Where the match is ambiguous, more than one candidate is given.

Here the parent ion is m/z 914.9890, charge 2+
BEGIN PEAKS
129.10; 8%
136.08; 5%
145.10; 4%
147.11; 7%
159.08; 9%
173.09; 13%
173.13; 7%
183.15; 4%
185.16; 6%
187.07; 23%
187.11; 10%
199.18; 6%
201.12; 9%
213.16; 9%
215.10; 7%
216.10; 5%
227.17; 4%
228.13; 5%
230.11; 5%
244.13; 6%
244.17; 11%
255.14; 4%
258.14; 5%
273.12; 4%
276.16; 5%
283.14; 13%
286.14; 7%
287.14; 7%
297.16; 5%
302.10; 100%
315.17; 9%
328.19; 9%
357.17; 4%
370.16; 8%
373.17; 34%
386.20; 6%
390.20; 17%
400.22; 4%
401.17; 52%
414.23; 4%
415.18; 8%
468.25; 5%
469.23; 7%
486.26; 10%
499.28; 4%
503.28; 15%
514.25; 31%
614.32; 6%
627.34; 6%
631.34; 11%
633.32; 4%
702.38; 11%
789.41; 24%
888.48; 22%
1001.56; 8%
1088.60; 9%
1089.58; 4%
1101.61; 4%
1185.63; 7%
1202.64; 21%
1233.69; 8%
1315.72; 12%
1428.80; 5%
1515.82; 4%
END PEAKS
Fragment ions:
ion	m/z
y1-H2O	129.10
y1	147.11
a2	159.08
internal-SI-CO	173.13
internal-VL-CO	185.16
b2	187.07
internal-VS	187.11
internal-LI-CO	199.18
internal-SI	201.12
internal-VL	213.16
internal-DV	215.10
internal-LI	227.17
internal-IN	228.13
y2-H2O	258.14
y2	276.16
internal-ADV	286.14
internal-SAQ	287.14
internal-INS-H2O	297.16
b3	302.10
internal-INS	315.17
internal-DVL	328.19
internal-LNE	357.17
y3-NH3	373.17
internal-VSAQ	386.20
y3	390.20
internal-SAQL	400.22
b4	401.17
internal-NSIV	414.23
y4-NH3	486.26
y4	503.28
b5	514.25
y5-NH3	614.32
b6	627.34
y5	631.34
y6	702.38
y7	789.41
y8	888.48
y9	1001.56
y10	1088.60
y11	1202.64
y12	1315.72
y13	1428.80
Assignment: DADVLINSIVSAQLNEK (99%)
PTMs: none; Elemental formula: C78H133N21O29; Calculated mass: 1827.9578 Da; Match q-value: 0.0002; Organism: Caenorhabditis elegans; Precursor neutral mass: 1827.963 Da; Residues the ladder does not order: D1-A2

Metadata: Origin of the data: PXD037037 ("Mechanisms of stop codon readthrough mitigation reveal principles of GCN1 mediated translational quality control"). Species listed for the study: Caenorhabditis elegans and Homo sapiens. Protease for the digest: trypsin. Spectra were recorded on Q Exactive HF using HCD fragmentation.